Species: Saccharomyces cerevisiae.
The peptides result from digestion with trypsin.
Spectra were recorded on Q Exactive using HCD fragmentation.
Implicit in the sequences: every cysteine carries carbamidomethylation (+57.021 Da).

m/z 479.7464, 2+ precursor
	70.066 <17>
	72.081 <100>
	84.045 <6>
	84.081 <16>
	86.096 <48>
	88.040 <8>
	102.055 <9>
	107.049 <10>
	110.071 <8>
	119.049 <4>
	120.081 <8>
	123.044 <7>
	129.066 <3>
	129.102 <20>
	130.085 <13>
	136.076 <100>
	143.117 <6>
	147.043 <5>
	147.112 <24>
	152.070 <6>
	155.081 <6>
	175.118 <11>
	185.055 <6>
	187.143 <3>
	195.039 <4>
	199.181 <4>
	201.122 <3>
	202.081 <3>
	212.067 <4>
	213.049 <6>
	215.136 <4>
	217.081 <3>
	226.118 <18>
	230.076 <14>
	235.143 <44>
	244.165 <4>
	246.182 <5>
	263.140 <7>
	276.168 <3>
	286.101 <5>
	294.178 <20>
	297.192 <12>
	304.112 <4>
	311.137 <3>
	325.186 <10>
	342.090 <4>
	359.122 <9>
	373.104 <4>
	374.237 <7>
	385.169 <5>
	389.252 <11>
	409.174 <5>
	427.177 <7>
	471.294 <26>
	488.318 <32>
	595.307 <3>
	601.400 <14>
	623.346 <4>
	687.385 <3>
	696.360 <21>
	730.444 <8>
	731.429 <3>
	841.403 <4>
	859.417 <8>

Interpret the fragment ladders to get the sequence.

The precursor sits at m/z 479.7464 with charge 2+, so the neutral mass is 957.478 Da.

From the C-terminus, the y series, with water plus one proton (19.018) as its origin:
y1 147.112: +128.094 = K
y2 294.178: +147.066 = F
y? 595.307: +301.129 = a gap, not read here
y? 696.360: +101.053 = T
y? 859.417: +163.057 = Y
Subtract the last y ion from the whole peptide (MH+): 99.07 = V

From these steps alone: VYT<gap 301.129>FK.

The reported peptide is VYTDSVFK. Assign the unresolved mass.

DSV weighs 301.127, for the gap of 301.129.
Total: 957.481 Da calculated, 957.478 Da from the precursor.

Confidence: 0.98
Annotation:
- 72.081: immonium V
- 84.081: immonium K-NH3
- 88.040: immonium D
- 120.081: immonium F
- 129.102: y1-H2O
- 130.085: y1-NH3
- 136.076: immonium Y
- 147.112: y1
- 217.081: int(TD)
- 235.143: a2
- 263.140: b2
- 276.168: y2-H2O
- 286.101: int(TDS-H2O)
- 294.178: y2
- 304.112: int(TDS)
- 595.307: y5
- 696.360: y6
- 841.403: y7-H2O
- 859.417: y7